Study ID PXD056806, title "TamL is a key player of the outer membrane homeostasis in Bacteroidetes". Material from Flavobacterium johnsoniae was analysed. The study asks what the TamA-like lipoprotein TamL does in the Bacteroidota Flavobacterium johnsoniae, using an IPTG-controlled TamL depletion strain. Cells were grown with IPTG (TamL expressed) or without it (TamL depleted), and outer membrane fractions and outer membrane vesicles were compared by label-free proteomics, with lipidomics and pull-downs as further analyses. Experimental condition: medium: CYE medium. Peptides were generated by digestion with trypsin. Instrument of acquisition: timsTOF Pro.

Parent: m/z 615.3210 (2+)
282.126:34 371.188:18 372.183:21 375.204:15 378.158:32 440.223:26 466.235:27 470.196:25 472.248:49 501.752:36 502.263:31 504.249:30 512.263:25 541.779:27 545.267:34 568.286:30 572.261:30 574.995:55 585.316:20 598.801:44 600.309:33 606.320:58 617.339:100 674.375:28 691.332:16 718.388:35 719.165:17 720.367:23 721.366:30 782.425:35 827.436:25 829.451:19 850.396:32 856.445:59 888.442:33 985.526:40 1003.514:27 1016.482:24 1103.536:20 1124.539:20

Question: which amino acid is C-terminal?
Arginine (R).

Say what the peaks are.
y5 504.249, y6 +I 617.339, y7 +T 718.388, b3 +NLF 375.204, b4 +H 512.263, b7 +TIT 827.436, y6-NH3 600.309, p-H2O++ 606.320

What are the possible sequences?
* NLFHTITNGGR (confidence 99%)